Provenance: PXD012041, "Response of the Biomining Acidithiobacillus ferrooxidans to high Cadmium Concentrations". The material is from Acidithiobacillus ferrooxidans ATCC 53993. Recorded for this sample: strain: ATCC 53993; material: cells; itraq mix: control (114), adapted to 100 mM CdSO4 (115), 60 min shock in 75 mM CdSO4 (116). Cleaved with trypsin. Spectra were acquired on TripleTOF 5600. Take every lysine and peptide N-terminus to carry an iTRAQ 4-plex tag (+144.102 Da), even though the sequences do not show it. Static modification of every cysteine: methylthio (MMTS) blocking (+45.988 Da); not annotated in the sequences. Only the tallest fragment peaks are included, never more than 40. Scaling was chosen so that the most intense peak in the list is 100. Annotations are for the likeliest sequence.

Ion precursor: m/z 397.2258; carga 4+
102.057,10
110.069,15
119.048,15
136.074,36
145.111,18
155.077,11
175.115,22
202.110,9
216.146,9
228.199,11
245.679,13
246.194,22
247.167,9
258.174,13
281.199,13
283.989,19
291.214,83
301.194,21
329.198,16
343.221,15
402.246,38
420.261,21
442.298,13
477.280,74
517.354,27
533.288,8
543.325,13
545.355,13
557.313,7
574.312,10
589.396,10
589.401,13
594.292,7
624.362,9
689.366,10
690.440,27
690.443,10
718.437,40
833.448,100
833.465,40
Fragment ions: 136.074: imm Y, 145.111: whole tag, 291.214: y1, 402.246: y2-H2O, 420.261: y2, 477.280: y3, 589.396: b3, 690.443: a4, 718.437: b4, 833.465: b5
Top candidate: KTAEDYLGEK (confident, 99%)
Taxon: Acidithiobacillus ferrooxidans
Order not fixed by the main ion series: K1-A3, Y6-L7